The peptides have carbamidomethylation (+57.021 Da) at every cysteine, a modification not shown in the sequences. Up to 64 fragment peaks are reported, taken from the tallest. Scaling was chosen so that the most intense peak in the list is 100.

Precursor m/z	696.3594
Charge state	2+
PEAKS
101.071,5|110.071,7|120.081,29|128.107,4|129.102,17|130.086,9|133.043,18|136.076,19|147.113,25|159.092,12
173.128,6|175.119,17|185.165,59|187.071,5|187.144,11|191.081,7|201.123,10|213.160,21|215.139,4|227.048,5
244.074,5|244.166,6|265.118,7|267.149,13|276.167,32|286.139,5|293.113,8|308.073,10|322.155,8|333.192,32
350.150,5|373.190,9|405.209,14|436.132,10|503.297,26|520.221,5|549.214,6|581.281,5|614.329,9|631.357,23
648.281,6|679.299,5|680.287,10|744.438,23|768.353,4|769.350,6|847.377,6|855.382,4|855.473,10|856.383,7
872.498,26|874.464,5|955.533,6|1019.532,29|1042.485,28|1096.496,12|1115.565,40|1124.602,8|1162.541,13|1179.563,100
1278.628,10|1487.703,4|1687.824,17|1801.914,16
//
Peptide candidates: {"LVCM(+15.99)QIQGLWK": "99%"}
Calculated monoisotopic mass: 1390.7101 Da | Explained intensity: 61% | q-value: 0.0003
Peak identities:
mz,ion
1179.563,y9
185.165,a2
1115.565,y9-CH4SO
333.192,y2
1019.532,y8
872.498,y7
503.297,y4
147.113,y1
744.438,y6
631.357,y5
213.160,b2
133.043,immonium C(cam)
129.102,y1-H2O
1162.541,y9-NH3
159.092,immonium W
436.132,internal CM(+15.99)Q
308.073,internal CM(+15.99)
1278.628,y10
855.473,y7-NH3
614.329,y5-NH3
373.190,b3
130.086,y1-NH3
955.533,y8-CH4SO
549.214,internal CM(+15.99)QI
648.281,b5
101.071,immonium Q
520.221,b4

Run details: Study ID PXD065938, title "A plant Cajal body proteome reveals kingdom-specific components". Taxonomy: Nicotiana benthamiana. Experimental condition: material: leaf nuclear fractions and isolated Cajal bodies; extract: fluorescence-activated sorted nuclei and particles, crosslink reversed; method: label-free, Orbitrap Exploris 480, top20 HCD; pooled peak list. Digestion enzyme: trypsin. These are deconvoluted peaks, so an ion of higher charge, the precursor included, can appear at its 1+ m/z.